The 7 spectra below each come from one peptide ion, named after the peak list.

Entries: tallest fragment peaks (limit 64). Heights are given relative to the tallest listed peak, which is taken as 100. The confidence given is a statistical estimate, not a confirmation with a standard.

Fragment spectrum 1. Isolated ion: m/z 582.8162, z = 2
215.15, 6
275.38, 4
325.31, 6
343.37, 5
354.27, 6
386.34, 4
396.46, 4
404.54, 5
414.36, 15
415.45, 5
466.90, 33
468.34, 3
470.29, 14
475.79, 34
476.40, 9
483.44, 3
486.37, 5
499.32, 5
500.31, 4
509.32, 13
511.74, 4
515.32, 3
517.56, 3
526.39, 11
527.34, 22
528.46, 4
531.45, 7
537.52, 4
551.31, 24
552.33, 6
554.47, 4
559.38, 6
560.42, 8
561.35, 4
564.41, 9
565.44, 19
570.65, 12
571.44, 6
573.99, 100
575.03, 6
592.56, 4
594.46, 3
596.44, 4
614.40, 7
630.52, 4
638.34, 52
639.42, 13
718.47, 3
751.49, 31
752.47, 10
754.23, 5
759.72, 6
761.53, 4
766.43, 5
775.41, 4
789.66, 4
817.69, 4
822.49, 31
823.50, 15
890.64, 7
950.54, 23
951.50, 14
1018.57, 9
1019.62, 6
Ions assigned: 551.31 = y4 | 638.34 = y5 +S | 751.49 = y6 +L | 822.49 = y7 +A | 950.54 = y8 +Q | 475.79 = y8²⁺ | 526.39 = y9²⁺ +T | 215.15 = b2 +LT | 343.37 = b3 +Q | 414.36 = b4 +A | 527.34 = b5 +L | 614.40 = b6 +S | 761.53 = b7 +F | 890.64 = b8 +E | 1018.57 = b9 +Q | 466.90 = y8-H2O²⁺ | 325.31 = b3-H2O | 509.32 = b5-H2O | 596.44 = b6-H2O | 499.32 = a5 | 573.99 = prec-H2O²⁺ | 415.45 = b4 isotope | 528.46 = b5 isotope | 552.33 = y4 isotope | 639.42 = y5 isotope | 752.47 = y6 isotope | 823.50 = y7 isotope | 951.50 = y8 isotope | 1019.62 = b9 isotope
Rank 1: LTQALSFEQK
Conf.: secure, 99%

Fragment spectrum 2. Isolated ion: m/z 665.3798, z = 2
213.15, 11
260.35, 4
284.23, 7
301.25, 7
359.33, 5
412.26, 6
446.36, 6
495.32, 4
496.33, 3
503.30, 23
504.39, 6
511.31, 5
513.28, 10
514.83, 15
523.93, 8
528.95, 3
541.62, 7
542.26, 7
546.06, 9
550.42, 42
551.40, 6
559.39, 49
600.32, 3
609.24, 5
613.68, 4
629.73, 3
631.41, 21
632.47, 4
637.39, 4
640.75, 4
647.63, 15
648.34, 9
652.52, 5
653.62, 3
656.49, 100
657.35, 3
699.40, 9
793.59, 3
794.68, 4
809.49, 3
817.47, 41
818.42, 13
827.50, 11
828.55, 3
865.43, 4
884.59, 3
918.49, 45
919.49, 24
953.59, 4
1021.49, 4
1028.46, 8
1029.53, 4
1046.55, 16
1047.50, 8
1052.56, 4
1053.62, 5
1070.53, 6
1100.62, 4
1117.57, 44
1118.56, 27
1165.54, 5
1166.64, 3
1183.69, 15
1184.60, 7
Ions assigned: 359.33 = y3 +VIK | 446.36 = y4 +S | 503.30 = y5 +G | 631.41 = y6 +Q | 817.47 = y7 +W | 918.49 = y8 +T | 1046.55 = y9 +Q | 523.93 = y9²⁺ | 1117.57 = y10 +A | 559.39 = y10²⁺ | 213.15 = b2 +LV | 284.23 = b3 +A | 412.26 = b4 +Q | 513.28 = b5 +T | 699.40 = b6 +W | 827.50 = b7 +Q | 884.59 = b8 +G | 1070.53 = b10 +SV | 1183.69 = b11 +I | 1028.46 = y9-H2O | 514.83 = y9-H2O²⁺ | 1100.62 = y10-NH3 | 550.42 = y10-H2O²⁺ | 495.32 = b5-H2O | 809.49 = b7-H2O | 953.59 = b9-H2O | 1052.56 = b10-H2O | 1053.62 = b10-NH3 | 1165.54 = b11-H2O | 656.49 = prec-H2O²⁺ | 504.39 = y5 isotope | 632.47 = y6 isotope | 818.42 = y7 isotope | 828.55 = b7 isotope | 919.49 = y8 isotope | 1047.50 = y9 isotope | 1118.56 = y10 isotope | 1184.60 = b11 isotope
Rank 1: LVAQTWQGSVIK
Conf.: secure, 99%

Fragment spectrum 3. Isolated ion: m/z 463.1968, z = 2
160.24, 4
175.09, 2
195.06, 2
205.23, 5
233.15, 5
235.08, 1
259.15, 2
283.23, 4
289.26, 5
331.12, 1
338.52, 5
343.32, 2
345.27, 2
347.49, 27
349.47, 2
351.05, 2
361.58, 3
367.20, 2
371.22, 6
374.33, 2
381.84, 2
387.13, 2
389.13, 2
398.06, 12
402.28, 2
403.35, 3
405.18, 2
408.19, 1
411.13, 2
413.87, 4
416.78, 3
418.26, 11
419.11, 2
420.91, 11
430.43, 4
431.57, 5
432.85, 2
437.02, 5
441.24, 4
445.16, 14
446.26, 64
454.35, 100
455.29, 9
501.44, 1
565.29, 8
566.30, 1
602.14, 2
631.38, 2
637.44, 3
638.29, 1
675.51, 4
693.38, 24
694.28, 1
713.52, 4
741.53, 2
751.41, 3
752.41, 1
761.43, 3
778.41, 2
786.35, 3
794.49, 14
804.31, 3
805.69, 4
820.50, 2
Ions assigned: 289.26 = y2 +NR | 418.26 = y3 +E | 565.29 = y4 +M(+15.99) | 283.23 = y4²⁺ | 693.38 = y5 +Q | 347.49 = y5²⁺ | 794.49 = y6 +T | 398.06 = y6²⁺ | 233.15 = b2 +MT | 637.44 = b5 +QM(+15.99)E | 751.41 = b6 +N | 343.32 = b3-H2O | 205.23 = a2 | 454.35 = prec-H2O²⁺ | 419.11 = y3 isotope | 566.30 = y4 isotope | 638.29 = b5 isotope | 694.28 = y5 isotope | 752.41 = b6 isotope
Rank 1: MTQM(+15.99)ENR
Conf.: secure, 99%

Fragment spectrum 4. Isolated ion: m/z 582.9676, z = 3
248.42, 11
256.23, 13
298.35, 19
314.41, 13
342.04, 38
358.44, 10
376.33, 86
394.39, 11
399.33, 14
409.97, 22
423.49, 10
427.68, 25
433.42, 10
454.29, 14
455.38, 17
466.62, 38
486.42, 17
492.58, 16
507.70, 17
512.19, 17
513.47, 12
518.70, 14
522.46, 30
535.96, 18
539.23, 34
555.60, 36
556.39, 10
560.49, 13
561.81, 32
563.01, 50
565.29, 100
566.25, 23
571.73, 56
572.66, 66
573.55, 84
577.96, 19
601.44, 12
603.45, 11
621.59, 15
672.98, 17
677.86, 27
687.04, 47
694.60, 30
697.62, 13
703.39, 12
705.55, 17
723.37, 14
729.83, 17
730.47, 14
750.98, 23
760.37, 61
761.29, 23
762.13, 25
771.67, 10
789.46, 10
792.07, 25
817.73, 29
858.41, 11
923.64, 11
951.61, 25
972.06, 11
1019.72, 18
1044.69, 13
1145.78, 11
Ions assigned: 376.33 = y3 +SNR | 603.45 = y5 +NI | 466.62 = y8²⁺ +DLT | 760.37 = y14²⁺ | 601.44 = b6 | 522.46 = b10²⁺ | 572.66 = b11²⁺ +T | 729.83 = b14²⁺ +NIS | 399.33 = b8-H2O²⁺ | 513.47 = b10-H2O²⁺ | 817.73 = y15²⁺ or y7
Rank 1: LDGSDLTLDLTNISNR
Conf.: probable, 90%

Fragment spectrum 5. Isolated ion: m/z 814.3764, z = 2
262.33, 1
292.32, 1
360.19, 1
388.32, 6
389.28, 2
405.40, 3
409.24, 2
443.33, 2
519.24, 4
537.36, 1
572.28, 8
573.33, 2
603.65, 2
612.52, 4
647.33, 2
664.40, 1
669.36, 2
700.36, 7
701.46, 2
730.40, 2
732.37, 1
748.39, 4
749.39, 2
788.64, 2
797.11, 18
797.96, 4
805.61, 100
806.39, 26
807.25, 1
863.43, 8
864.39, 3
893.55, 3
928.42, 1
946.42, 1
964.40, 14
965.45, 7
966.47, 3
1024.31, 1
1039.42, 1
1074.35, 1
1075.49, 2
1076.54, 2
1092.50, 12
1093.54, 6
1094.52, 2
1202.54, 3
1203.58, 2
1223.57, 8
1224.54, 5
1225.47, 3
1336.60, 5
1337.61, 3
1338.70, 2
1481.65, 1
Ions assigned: 409.24 = y3 +FDK | 572.28 = y4 +Y | 700.36 = y5 +Q | 863.43 = y6 +Y | 964.40 = y7 +T | 1092.50 = y8 +Q | 1223.57 = y9 +M | 612.52 = y9²⁺ | 1336.60 = y10 +L | 405.40 = b3 +QYL | 928.42 = b7 | 946.42 = y7-H2O | 388.32 = b3-NH3 | 519.24 = b4-NH3 | 647.33 = b5-NH3 | 748.39 = b6-NH3 | 1202.54 = b9-NH3 | 805.61 = prec-H2O²⁺ | 389.28 = b3-NH3 isotope | 573.33 = y4 isotope | 701.46 = y5 isotope | 749.39 = b6-NH3 isotope | 864.39 = y6 isotope | 965.45 = y7 isotope | 1093.54 = y8 isotope | 1203.58 = b9-NH3 isotope | 1224.54 = y9 isotope | 1337.61 = y10 isotope
Rank 1: QYLMQTYQYFDK
Conf.: secure, 99%

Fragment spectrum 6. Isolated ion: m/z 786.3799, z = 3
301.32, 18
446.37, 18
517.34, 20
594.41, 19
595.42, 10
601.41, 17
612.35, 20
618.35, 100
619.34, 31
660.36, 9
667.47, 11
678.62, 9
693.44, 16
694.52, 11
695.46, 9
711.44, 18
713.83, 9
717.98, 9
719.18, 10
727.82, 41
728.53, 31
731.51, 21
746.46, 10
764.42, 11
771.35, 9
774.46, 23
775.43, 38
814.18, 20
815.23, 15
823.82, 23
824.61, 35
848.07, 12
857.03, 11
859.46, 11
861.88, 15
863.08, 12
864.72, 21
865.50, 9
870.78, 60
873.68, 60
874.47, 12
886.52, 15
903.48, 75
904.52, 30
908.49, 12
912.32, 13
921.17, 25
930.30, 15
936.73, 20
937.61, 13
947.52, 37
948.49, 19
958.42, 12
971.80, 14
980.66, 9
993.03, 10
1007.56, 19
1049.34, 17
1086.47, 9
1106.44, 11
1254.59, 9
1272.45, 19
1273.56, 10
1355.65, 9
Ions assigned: 446.37 = y4 | 517.34 = y5 +A | 618.35 = y6 +T | 903.48 = y9 +DGI | 823.82 = y16²⁺ | 873.68 = y17²⁺ +V | 930.30 = y18²⁺ +I | 980.66 = y19²⁺ +T | 612.35 = b5 | 711.44 = b6 +V | 1355.65 = b12 | 678.62 = b12²⁺ | 727.82 = b13²⁺ +V | 814.18 = b15²⁺ +DG | 870.78 = b16²⁺ +I | 1049.34 = b20²⁺ | 886.52 = y9-NH3 | 594.41 = b5-H2O | 693.44 = b6-H2O | 764.42 = b7-H2O | 1007.56 = b9-H2O | 947.52 = b18-H2O²⁺ | 731.51 = y7 or y14²⁺ | 921.17 = b17²⁺ or y18-H2O²⁺ | 595.42 = b5-H2O isotope | 619.34 = y6 isotope | 904.52 = y9 isotope
Rank 1: FSYTIVANETDNVDGITANANK
Conf.: probable, 90%

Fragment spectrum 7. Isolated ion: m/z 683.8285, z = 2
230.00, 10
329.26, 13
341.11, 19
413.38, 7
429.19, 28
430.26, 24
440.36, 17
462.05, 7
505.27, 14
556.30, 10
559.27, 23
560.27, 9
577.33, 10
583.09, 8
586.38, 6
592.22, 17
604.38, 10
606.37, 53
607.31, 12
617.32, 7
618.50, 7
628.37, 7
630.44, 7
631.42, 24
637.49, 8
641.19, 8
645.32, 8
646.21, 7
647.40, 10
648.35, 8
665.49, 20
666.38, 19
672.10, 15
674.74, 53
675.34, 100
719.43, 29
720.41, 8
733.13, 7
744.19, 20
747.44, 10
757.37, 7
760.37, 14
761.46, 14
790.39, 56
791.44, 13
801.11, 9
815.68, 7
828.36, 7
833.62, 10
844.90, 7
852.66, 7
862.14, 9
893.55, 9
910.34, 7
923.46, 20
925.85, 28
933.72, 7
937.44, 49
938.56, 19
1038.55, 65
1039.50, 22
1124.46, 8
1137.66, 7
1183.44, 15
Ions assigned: 505.27 = y5 | 606.37 = y6 +T | 719.43 = y7 +I | 790.39 = y8 +A | 937.44 = y9 +F | 1038.55 = y10 +T | 1137.66 = y11 +V | 230.00 = b2 +DN | 329.26 = b3 +V | 430.26 = b4 +T | 577.33 = b5 +F | 648.35 = b6 +A | 761.46 = b7 +I | 617.32 = y12-H2O²⁺ | 559.27 = b5-H2O | 630.44 = b6-H2O | 631.42 = b6-NH3 | 674.74 = prec-H2O²⁺ | 607.31 = y6 isotope | 720.41 = y7 isotope | 791.44 = y8 isotope | 938.56 = y9 isotope | 1039.50 = y10 isotope
Rank 1: DNVTFAITDGADK
Conf.: secure, 99%

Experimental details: The study's record names Bathymodiolus thermophilus and Bathymodiolus azoricus. Conditions of this sample: material: gill tissue. Proteins were cut into peptides with trypsin. Fragment tolerance: 0.5 m/z.